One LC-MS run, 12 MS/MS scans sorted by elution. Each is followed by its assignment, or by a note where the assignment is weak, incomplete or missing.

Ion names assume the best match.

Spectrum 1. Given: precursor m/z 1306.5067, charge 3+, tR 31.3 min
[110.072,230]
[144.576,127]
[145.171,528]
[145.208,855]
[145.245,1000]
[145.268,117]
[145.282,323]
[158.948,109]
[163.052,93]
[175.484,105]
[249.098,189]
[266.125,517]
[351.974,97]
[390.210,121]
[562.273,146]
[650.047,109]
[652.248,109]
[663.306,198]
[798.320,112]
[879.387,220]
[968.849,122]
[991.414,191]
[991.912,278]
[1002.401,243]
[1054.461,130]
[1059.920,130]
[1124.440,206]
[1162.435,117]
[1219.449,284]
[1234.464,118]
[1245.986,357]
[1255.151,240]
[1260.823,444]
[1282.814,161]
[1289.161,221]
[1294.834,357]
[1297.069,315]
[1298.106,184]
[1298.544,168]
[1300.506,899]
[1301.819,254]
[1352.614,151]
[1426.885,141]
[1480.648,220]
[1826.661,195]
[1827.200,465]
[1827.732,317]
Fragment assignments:
390.210	y_3 +SQR
663.306	y_6 +GSE
879.387	y_8 +SE
1480.648	y_13
991.414	y_17^2
1059.920	y_18^2 +D[Cation:Na]
1124.440	y_19^2 +E
1245.986	y_21^2 +QD
1260.823	y_32^3
266.125	b_2 +HQ
968.849	b_16^2
1219.449	b_20^2
249.098	b_2-NH3
562.273	b_5-H2O
1300.506	precursor-H2O^3
110.072	imm H
991.912	y_17^2+i
Shortlist: {"HQGKESEEEEEDQDEDEEQDKESQESEGSESQR with a sodium ion in place of a proton (+21.982 Da) (unlocalised)": "40%"}

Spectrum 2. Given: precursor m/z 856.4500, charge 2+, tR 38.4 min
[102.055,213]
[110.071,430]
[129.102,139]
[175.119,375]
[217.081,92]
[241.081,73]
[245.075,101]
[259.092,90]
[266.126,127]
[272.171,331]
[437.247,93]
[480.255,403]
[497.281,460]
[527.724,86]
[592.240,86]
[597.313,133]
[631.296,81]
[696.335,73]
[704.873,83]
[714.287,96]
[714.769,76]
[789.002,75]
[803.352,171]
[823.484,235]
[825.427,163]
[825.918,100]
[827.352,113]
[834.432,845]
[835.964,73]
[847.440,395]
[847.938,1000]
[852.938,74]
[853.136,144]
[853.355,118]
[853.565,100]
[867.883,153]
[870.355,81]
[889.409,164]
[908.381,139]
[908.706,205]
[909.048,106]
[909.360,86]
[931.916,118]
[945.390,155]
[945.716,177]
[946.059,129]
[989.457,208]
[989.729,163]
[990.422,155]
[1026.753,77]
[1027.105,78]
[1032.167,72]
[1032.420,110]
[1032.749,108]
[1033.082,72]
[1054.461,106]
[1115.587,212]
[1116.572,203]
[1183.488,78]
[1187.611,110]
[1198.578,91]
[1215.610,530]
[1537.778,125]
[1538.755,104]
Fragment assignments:
175.119	y_1 +R
497.281	y_5
823.484	y_9
1115.587	y_11 +YE
704.873	y_13^2 +HR
597.313	b_5
889.409	b_7 +YE
1215.610	b_11
1537.778	b_15
480.255	y_5-NH3
1198.578	b_11-NH3
1187.611	a_11
847.440	precursor-H2O^2
847.938	precursor-NH3^2
102.055	imm E
110.071	imm H
Shortlist: {"TTTHRYEAGVVPPGAR": "75%"}

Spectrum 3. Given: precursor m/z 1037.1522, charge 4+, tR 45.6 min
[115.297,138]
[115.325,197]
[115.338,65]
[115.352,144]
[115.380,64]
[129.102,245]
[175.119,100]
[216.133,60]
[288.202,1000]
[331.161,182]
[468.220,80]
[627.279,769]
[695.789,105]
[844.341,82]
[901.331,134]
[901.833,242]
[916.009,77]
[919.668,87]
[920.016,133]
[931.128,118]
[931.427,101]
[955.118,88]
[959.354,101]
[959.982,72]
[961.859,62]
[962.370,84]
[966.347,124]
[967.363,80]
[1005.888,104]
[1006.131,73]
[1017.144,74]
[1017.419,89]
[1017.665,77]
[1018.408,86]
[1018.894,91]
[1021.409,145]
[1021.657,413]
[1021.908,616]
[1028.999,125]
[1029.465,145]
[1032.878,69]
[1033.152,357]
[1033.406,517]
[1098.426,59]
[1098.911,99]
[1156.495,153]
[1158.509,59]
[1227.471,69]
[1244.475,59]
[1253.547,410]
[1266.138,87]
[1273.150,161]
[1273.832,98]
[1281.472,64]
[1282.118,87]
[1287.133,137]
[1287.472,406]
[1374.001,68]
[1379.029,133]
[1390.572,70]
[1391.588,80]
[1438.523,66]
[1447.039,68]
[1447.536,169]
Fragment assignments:
175.119	y_1 +R
288.202	y_2 +I
1156.495	y_9
1253.547	y_10 +P
627.279	y_10^2
216.133	b_2 +KS
331.161	b_3 +D
468.220	b_4 +H
844.341	b_8
1390.572	b_13
695.789	b_13^2
961.859	b_17^2
1018.408	b_18^2 +L
1098.426	b_19^2 +C[Carbamidomethyl]
916.009	b_24^3
1447.039	b_25^2 +M[Oxidation]
1244.475	b_12-H2O
1438.523	b_25-NH3^2
1447.536	b_25^2+i
Shortlist: {"KSDHSSSDDESSKPC[Carbamidomethyl]C[Carbamidomethyl]DLC[Carbamidomethyl]MC[Carbamidomethyl]TASM[Oxidation]PPQC[Carbamidomethyl]HC[Carbamidomethyl]ADIR": "50%", "KSDHSSSDDESSKPC[Carbamidomethyl]C[Carbamidomethyl]DLC[Carbamidomethyl]M[Oxidation]C[Carbamidomethyl]TASMPPQC[Carbamidomethyl]HC[Carbamidomethyl]ADIR": "40%"}
The fragments leave the site open.

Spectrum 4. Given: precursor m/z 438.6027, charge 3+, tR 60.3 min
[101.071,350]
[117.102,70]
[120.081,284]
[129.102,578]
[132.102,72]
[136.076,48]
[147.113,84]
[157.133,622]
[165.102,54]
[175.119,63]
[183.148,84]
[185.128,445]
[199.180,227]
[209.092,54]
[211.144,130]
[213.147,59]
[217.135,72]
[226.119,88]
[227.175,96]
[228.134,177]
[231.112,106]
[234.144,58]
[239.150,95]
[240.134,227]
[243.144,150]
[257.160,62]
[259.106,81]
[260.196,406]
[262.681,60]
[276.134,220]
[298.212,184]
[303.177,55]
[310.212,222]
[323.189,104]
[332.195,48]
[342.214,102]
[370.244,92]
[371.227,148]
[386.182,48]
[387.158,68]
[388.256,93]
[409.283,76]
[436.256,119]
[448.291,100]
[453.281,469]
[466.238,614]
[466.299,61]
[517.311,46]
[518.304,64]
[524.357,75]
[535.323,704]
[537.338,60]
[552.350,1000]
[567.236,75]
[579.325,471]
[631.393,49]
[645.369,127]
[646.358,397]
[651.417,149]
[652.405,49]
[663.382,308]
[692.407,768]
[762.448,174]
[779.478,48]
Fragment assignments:
132.102	y_1 +L
260.196	y_2 +K
388.256	y_3 +Q
535.323	y_4 +F
663.382	y_5 +Q
332.195	y_5^2
762.448	y_6 +V
243.144	b_2 +NK
453.281	b_4 +PL
552.350	b_5 +V
651.417	b_6 +V
779.478	b_7 +Q
370.244	y_3-H2O
371.227	y_3-NH3
517.311	y_4-H2O
646.358	y_5-NH3
226.119	b_2-NH3
436.256	b_4-NH3
524.357	a_5
310.212	internal-PLV
409.283	internal-PLVV
537.338	internal-PLVVQ
101.071	imm Q
120.081	imm F
Shortlist: {"NKPLVVQFQKL": "99%"}
Mods: none | Elemental formula: C62H104N16O15 | Precursor mass error: -0.3 ppm | Intensity explained: 45% | Order taken from the database: N1-K2, P3-L4

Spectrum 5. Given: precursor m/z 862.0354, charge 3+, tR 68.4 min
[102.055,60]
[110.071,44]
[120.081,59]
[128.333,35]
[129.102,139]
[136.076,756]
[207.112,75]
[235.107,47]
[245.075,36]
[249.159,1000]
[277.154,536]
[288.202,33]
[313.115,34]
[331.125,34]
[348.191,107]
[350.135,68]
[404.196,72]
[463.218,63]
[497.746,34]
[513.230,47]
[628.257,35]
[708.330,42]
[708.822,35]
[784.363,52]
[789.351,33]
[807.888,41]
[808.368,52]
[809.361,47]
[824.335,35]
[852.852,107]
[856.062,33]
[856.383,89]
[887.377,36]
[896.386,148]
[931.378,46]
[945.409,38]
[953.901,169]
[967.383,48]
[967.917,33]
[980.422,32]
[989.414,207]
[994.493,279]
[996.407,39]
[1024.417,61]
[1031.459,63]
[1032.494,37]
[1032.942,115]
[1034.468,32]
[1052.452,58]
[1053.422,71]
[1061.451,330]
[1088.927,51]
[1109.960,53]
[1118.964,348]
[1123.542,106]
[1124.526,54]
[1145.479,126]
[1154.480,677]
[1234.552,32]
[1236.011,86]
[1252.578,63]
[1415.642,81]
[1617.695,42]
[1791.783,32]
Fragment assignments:
1415.642	y_13
708.330	y_13^2
1617.695	y_15 +SD
809.361	y_15^2
852.852	y_16^2 +S
1791.783	y_17 +S
896.386	y_17^2
1053.422	b_10
628.257	b_12^2 +DS
1145.479	b_22^2
129.102	y_1-H2O
277.154	y_2-NH3
887.377	y_17-H2O^2
931.378	y_18-NH3^2
110.071	imm H
120.081	imm F
Shortlist: {"IHDHDSSSSSDSDNDKTSATDSFK as its M+1 isotope": "60%"}

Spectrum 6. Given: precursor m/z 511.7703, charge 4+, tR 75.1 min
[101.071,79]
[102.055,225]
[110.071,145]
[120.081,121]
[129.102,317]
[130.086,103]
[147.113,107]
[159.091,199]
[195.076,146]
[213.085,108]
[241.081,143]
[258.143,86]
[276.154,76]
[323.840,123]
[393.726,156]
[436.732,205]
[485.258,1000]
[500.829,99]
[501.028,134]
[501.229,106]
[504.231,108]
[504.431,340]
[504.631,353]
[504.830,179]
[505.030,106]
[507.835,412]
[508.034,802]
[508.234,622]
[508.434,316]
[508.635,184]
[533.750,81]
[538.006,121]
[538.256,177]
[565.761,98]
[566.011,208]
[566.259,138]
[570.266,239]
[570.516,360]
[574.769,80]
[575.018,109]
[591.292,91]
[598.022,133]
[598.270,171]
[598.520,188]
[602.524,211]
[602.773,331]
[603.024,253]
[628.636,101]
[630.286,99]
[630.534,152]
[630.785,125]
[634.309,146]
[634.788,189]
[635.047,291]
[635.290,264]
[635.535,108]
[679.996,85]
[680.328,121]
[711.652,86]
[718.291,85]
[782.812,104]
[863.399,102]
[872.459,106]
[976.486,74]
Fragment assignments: no ion series assigned
Shortlist: unassigned

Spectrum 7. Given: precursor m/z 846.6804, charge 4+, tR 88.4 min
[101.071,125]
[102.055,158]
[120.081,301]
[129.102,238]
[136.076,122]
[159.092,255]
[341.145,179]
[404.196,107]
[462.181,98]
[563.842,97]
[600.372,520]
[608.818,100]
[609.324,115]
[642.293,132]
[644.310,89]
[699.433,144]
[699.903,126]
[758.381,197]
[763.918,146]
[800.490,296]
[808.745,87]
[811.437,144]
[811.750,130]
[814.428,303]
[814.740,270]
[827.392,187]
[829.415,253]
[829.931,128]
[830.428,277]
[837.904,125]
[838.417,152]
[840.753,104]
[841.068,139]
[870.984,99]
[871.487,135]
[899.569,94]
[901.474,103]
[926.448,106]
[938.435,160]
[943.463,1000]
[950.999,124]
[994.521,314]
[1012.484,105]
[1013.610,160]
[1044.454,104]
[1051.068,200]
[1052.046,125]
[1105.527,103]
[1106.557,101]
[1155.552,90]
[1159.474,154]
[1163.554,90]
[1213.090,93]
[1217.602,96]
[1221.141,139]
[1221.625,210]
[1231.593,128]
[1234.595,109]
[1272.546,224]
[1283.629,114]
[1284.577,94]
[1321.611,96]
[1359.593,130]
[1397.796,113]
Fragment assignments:
600.372	y_5
699.433	y_6 +V
800.490	y_7 +T
899.569	y_8 +V
1013.610	y_9 +N
563.842	y_10^2 +L
1397.796	y_13 +N[Deamidated]GV
763.918	y_14^2 +E
870.984	y_16^2 +TL
950.999	y_17^2 +C[Carbamidomethyl]
994.521	y_18^2 +S
1051.068	y_19^2 +I
1221.141	y_22^2 +PN[Deamidated]Q
814.428	y_22^3
758.381	b_6
829.415	b_7 +A
943.463	b_8 +N
1155.552	b_10 +PN[Deamidated]
642.293	b_11^2 +Q
129.102	y_1-H2O
926.448	b_8-NH3
1234.595	b_22-NH3^2
1283.629	b_23-H2O^2
341.145	internal-PN[Deamidated]Q
101.071	imm Q
102.055	imm E
120.081	imm F
871.487	y_16^2+i
Shortlist: {"FRLPEDANPN[Deamidated]QISC[Carbamidomethyl]TLEN[Deamidated]GVLNVTVPKVEK": "90%", "FRLPEDANPNQ[Deamidated]ISC[Carbamidomethyl]TLEN[Deamidated]GVLNVTVPKVEK": "5%"}
The fragments leave the site open.
Mods: deamidation on N10, carbamidomethylation on C14 and deamidation on N18 | Elemental formula: C147H239N39O50S | Precursor mass error: -4.5 ppm | Intensity explained: 55% | Order taken from the database: F1-D6, P9-N10, T15-L16, N18-V20, P26-K30

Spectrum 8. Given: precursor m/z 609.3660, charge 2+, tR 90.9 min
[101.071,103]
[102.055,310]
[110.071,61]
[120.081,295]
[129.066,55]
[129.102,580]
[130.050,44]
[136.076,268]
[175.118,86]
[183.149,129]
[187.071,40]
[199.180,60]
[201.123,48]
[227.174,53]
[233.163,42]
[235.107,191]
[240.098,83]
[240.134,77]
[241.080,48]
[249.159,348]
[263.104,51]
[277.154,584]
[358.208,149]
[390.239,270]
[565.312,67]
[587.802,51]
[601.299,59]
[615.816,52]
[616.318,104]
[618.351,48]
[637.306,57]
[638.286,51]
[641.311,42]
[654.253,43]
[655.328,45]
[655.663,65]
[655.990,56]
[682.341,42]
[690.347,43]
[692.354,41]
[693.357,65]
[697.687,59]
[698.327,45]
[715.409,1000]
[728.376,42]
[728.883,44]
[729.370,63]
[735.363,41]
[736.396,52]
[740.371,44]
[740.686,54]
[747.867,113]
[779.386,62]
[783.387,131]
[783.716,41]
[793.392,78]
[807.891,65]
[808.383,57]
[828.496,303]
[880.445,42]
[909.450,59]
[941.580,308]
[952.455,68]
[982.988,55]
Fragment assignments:
175.118	y_1 +R
618.351	y_6
715.409	y_7 +P
358.208	y_7^2
828.496	y_8 +L
941.580	y_9 +I
277.154	b_2 +YL
390.239	b_3 +I
249.159	a_2
199.180	internal-LI-CO
201.123	internal-SL
227.174	internal-LI
136.076	imm Y
Shortlist: {"YLILPSLVSGR": "99%"}
Mods: none | Elemental formula: C57H96N14O15 | Precursor mass error: -0.4 ppm | Intensity explained: 46% | Order taken from the database: Y1-L2, S6-G10

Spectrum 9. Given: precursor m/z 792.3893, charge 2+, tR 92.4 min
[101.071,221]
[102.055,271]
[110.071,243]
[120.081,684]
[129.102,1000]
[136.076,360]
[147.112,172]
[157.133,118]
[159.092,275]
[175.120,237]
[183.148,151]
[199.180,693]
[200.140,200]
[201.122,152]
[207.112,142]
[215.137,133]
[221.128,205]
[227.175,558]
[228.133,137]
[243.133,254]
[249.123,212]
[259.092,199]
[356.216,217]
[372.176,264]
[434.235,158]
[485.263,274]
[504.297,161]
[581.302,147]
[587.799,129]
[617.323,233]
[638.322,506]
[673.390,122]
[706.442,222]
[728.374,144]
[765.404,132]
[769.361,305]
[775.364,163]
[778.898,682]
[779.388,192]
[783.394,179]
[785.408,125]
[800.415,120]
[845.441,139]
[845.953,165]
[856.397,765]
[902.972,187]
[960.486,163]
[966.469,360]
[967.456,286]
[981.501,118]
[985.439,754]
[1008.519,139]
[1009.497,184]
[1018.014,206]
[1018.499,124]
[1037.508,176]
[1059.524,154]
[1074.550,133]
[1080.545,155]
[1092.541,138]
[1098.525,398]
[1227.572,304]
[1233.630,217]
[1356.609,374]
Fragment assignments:
175.120	y_1 +R
434.235	y_4 +STA
581.302	y_5 +F
638.322	y_6 +G
769.361	y_7 +M
856.397	y_8 +S
985.439	y_9 +E
1098.525	y_10 +L
1227.572	y_11 +E
1356.609	y_12 +E
227.175	b_2 +LL
356.216	b_3 +E
485.263	b_4 +E
199.180	a_2
372.176	internal-LEE
102.055	imm E
120.081	imm F
Shortlist: {"LLEELESMGFSTAR as its M+1 isotope": "99%"}
Mods: none | Elemental formula: C68H111N17O24S | Intensity explained: 41% | Order taken from the database: S11-A13

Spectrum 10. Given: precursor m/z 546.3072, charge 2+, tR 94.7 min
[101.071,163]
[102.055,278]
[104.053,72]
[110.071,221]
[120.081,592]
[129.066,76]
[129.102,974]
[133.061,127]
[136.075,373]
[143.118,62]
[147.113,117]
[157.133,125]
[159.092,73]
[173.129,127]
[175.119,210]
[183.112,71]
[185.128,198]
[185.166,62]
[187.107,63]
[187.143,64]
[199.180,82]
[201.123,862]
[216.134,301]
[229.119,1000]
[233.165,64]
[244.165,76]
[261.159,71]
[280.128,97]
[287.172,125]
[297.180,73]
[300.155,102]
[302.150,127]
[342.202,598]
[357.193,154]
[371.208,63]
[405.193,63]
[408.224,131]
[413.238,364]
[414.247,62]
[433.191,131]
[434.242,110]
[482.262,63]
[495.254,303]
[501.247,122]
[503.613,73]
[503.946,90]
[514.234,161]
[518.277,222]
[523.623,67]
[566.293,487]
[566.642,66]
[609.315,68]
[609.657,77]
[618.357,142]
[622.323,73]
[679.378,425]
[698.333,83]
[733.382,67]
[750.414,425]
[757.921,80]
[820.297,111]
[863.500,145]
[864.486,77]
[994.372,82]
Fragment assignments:
133.061	y_1 +N
280.128	y_2 +F
408.224	y_3 +K
495.254	y_4 +S
566.293	y_5 +A
679.378	y_6 +L
750.414	y_7 +A
863.500	y_8 +L
229.119	b_2 +DL
342.202	b_3 +L
413.238	b_4 +A
733.382	y_7-NH3
201.123	a_2
157.133	internal-LA-CO
185.128	internal-LA
216.134	internal-SK
287.172	internal-ASK
434.242	internal-ASKF
120.081	imm F
Shortlist: {"DLLALASKFN": "99%"}
Mods: none | Elemental formula: C50H82N12O15 | Precursor mass error: -2.2 ppm | Intensity explained: 53% | Order taken from the database: D1-L2

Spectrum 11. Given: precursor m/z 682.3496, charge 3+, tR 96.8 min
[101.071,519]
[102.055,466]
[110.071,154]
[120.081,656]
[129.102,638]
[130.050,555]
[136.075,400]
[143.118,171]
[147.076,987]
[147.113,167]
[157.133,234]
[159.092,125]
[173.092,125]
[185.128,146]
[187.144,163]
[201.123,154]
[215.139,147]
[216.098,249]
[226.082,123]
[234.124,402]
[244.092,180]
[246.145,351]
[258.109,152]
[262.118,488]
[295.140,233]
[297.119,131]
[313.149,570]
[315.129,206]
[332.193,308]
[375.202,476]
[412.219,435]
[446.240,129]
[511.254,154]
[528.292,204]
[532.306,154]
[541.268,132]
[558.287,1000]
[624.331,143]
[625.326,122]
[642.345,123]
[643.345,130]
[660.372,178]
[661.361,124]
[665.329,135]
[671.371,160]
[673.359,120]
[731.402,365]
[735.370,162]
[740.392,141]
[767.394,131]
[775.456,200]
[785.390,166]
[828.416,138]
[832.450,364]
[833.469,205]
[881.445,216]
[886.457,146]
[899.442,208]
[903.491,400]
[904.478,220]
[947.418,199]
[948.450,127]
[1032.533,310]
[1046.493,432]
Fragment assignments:
147.076	y_1 +Q
246.145	y_2 +V
558.287	y_5 +PSQ
671.371	y_6 +I
886.457	y_8 +SQ
262.118	b_2 +NF
375.202	b_3 +L
446.240	b_4 +A
947.418	b_9
1046.493	b_10 +V
130.050	y_1-NH3
234.124	a_2
216.098	internal-AGS
295.140	internal-PSQ-H2O
313.149	internal-PSQ
332.193	internal-FLA
412.219	internal-PSQV
101.071	imm Q
120.081	imm F
Shortlist: {"NFLAGSQDNVISQIPSQVQ": "99%"}
Mods: none | Elemental formula: C88H141N25O31 | Precursor mass error: +2.2 ppm | Intensity explained: 48% | Order taken from the database: N1-F2, G5-N9, S12-Q13, P15-Q17

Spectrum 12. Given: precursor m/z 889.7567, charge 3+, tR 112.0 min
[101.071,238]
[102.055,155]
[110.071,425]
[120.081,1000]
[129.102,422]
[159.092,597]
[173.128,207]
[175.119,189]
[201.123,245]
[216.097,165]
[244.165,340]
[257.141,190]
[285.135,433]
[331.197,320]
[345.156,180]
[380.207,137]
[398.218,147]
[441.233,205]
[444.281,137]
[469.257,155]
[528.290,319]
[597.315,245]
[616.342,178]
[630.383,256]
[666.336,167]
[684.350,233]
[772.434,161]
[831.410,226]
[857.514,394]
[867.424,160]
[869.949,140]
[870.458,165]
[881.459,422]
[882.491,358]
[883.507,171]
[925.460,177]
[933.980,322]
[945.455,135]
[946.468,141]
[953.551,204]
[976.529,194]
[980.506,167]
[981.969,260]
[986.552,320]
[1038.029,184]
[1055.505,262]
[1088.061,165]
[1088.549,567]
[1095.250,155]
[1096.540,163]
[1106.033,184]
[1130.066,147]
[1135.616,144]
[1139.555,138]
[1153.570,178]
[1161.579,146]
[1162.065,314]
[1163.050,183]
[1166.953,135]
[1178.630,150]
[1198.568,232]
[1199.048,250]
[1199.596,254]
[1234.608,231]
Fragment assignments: no ion series assigned
Shortlist: unidentified

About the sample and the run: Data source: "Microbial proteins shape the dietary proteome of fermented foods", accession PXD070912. The proteins were cleaved with trypsin. MS/MS on Orbitrap Exploris 480, fragmentation by HCD.